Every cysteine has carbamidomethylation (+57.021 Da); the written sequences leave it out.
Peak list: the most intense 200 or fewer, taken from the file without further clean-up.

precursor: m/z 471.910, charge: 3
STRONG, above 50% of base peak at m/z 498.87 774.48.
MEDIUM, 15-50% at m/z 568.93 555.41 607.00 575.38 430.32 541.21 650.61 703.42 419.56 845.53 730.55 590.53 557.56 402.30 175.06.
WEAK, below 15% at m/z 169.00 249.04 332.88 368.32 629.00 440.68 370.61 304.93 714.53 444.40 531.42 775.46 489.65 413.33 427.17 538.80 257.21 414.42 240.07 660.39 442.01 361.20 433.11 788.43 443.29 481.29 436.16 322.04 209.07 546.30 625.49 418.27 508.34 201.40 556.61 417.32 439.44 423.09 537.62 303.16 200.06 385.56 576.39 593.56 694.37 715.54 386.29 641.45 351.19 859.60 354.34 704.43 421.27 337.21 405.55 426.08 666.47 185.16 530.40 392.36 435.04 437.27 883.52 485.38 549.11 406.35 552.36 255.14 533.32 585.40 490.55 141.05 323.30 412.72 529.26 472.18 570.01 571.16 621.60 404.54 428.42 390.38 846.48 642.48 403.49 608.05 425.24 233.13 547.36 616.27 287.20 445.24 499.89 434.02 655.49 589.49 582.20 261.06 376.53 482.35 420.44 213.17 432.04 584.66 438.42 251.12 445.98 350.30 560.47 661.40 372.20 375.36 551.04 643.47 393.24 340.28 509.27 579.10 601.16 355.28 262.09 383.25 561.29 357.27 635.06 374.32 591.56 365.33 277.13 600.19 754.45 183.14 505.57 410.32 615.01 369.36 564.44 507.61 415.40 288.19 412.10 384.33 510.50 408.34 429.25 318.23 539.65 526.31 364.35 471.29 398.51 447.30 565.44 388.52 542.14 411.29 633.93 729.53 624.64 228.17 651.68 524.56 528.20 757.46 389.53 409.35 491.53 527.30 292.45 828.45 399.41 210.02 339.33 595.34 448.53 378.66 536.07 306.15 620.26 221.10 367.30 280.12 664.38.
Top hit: [+27.9949]-EFLHAQEEVKR (fairly high)
Elemental formula: C62H96N18O20
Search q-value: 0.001
Observed mass: 1412.708 Da
Stretches of unproven order: V9-K10
Peak labels:
  175.06 y1
  304.93 b2 or b5-H2O 2+
  402.30 y3
  403.49 y3 M+1
  430.32 y7 2+
  498.87 y8 2+
  531.42 y4
  555.41 y9 2+
  629.00 y10 2+
  660.39 y5
  661.40 y5 M+1
  788.43 y6

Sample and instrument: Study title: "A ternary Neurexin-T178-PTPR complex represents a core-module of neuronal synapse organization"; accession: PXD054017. Organisms in this study: Mus musculus and Rattus norvegicus. The sample: material: brain membrane fraction; treatment: affinity purification with anti-NRX1-3; method: Orbitrap Elite, CID top10. Digested with trypsin. The experiment used CID for fragmentation. Fragment masses are of low resolution, good to about 0.5 m/z.